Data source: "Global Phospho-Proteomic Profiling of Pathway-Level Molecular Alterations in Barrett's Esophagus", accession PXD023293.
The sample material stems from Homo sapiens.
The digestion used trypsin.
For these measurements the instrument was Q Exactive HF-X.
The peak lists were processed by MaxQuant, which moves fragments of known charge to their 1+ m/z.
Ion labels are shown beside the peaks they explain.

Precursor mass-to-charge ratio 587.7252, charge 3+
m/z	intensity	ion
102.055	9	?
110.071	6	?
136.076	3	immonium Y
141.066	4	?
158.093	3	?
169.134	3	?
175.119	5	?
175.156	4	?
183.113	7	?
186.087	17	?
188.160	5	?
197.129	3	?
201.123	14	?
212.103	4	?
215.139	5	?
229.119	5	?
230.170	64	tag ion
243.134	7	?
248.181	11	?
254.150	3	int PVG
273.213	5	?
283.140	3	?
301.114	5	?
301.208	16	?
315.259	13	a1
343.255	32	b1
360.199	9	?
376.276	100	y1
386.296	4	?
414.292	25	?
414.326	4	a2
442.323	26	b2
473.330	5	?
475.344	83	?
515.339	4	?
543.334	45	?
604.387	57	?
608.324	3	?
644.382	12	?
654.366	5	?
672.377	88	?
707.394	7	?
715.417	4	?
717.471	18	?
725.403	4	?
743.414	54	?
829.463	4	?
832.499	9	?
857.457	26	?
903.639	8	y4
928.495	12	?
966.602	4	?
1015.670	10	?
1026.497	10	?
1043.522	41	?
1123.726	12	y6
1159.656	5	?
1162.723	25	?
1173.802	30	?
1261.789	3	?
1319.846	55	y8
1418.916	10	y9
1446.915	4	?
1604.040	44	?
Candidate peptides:
1. (tmt)-LVPVGYGIK(tmt)K(tmt) | almost certain
Modified residues: a TMT 6/10/11-plex tag on the N-terminus, a TMT 6/10/11-plex tag on K9 and a TMT 6/10/11-plex tag on K10 | Chemical formula: C76[13C]12H148N15[15N]3O18 | Theoretical neutral mass: 1760.1533 Da | Mass error: +0.3 ppm | Bond coverage: 5 of 9 | Protein's organism: Homo sapiens | Neutral mass: 1760.154 Da | Residues whose order the peaks leave open: P3-V4, G5-Y6, G7-K9